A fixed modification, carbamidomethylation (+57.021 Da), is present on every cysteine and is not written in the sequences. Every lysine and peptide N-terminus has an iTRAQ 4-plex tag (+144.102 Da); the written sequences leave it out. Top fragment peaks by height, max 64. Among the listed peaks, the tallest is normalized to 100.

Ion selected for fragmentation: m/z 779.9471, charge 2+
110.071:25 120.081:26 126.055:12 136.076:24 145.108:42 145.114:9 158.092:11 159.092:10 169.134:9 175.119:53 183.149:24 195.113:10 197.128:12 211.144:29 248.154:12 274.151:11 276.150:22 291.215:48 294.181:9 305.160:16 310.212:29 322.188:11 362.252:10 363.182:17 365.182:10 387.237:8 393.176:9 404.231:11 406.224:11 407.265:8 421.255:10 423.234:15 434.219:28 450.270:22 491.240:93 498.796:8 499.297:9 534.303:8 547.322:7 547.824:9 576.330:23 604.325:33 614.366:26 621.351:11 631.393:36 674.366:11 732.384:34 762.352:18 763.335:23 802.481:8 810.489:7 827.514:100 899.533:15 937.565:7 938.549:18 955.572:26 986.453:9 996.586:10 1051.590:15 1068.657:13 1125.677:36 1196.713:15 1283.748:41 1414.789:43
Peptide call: MSAGLQPVPIVFR
Chance of being right: 99%
PTMs: only the fixed ones | Mass error: -1.7 ppm | Matched intensity: 67% | Bonds covered: 10 of 12 | Taxon: Mus musculus | Precursor neutral mass: 1557.880 Da | Cleavage: one end was not made by the enzyme
Marked peaks: 120.08 -> immonium F, 145.11 -> tag ion, 158.09 -> y1-NH3, 169.13 -> internal PV-CO, 175.12 -> y1, 183.15 -> internal PI-CO, 197.13 -> internal PV, 211.14 -> internal PI, 248.15 -> a1, 276.15 -> b1, 294.18 -> internal PVP, 305.16 -> y2-NH3, 310.21 -> internal VPI, 322.19 -> y2, 363.18 -> b2, 404.23 -> y3-NH3, 406.22 -> a3, 407.27 -> internal PVPI, 421.26 -> y3, 434.22 -> b3, 491.24 -> b4, 576.33 -> a5, 604.33 -> b5, 614.37 -> y5-NH3, 631.39 -> y5, 732.38 -> b6, 810.49 -> y7-NH3, 827.51 -> y7, 938.55 -> y8-NH3, 955.57 -> y8, 1068.66 -> y9, 1125.68 -> y10, 1196.71 -> y11, 1283.75 -> y12

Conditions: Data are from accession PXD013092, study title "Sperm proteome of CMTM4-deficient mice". Species: Mus musculus. Conditions of this sample: material: sperm; itraq mix: Cmtm4 knockout and wild type. Proteolytic enzyme: trypsin. Spectra from Q Exactive.